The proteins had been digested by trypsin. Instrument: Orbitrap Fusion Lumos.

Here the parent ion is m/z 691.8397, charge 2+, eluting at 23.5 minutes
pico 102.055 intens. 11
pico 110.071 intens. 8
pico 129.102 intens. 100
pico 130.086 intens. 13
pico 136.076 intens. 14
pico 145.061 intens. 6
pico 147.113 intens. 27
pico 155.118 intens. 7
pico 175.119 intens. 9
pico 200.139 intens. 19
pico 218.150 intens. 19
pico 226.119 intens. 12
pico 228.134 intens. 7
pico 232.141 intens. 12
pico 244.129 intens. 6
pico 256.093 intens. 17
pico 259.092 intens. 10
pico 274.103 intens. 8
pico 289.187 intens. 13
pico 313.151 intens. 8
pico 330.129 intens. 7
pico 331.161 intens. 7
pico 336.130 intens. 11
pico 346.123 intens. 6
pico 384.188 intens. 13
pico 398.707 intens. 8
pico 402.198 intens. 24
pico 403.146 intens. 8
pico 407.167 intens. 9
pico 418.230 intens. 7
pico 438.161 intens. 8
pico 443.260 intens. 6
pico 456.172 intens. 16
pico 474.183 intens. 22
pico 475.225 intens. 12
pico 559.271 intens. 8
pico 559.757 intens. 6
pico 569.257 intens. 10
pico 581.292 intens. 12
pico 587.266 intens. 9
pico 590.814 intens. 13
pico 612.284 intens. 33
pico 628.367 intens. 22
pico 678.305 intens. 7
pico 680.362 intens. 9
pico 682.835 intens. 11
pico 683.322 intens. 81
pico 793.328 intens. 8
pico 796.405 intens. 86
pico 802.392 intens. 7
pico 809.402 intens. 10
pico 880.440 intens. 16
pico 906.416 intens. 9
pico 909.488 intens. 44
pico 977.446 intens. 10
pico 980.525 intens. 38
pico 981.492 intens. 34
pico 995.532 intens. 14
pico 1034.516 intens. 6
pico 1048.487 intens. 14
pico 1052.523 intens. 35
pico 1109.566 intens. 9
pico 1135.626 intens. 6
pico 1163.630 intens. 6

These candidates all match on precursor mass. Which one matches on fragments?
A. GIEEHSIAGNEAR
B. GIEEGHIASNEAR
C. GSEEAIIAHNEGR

The answer is GSEEAIIAHNEGR, option C. Matching the b and y ions to the spectrum gives 2 for A, 2 for B and 15 for C.

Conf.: firm, 99%
Peak assignments: 102.055: imm(E); 110.071: imm(H); 145.061: b2+; 175.119: y1+; 232.141: y2+; 256.093: b3-H2O+; 259.092: internal EE; 274.103: b3+; 330.129: internal EEA; 346.123: internal SEE; 398.707: y7++; 403.146: b4+; 456.172: b5-H2O+; 474.183: b5+; 475.225: y4+; 559.271: a6+; 569.257: b6-H2O+; 587.266: b6+; 612.284: y5+; 682.835: p-H2O++; 683.322: y6+; 796.405: y7+; 909.488: y8+; 980.525: y9+; 1109.566: y10+